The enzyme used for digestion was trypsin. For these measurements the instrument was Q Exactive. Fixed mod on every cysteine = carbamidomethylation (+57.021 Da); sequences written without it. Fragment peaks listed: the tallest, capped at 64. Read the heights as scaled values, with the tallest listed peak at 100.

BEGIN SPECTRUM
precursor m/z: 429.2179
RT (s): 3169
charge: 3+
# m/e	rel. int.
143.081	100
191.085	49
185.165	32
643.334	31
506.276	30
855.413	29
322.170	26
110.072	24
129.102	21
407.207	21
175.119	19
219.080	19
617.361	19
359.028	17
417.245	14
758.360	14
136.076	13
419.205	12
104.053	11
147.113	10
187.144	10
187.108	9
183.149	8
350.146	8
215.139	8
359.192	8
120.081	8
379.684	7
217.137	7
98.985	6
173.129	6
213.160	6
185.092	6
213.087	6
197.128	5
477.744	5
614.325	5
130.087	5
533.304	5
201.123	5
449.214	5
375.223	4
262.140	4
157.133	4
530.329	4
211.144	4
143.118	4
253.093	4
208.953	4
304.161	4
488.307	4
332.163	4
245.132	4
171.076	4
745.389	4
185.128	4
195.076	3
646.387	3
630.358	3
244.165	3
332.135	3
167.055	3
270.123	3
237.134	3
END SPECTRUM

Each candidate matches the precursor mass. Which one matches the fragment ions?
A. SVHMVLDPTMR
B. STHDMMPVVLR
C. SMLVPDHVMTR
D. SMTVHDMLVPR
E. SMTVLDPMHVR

C. Matched b and y ions per candidate: 3 for A, 1 for B, 11 for C, 2 for D and 2 for E.

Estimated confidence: high, 99%
Peaks accounted for: 175.119 y1 | 407.207 y3 | 506.276 y4 | 643.334 y5 | 322.170 y5^2+ | 758.360 y6 | 379.684 y6^2+ | 855.413 y7 | 477.744 y8^2+ | 219.080 b2 | 332.163 b3 | 419.205 y7-18^2+ | 191.085 a2 | 185.092 PD-28 internal | 185.165 LV-28 internal | 197.128 VP internal | 213.087 PD internal | 213.160 LV internal | 217.137 ML-28 internal | 237.134 HV internal | 245.132 ML internal | 253.093 DH internal | 350.146 PDH internal | 449.214 VPDH internal | 104.053 M immonium | 110.072 H immonium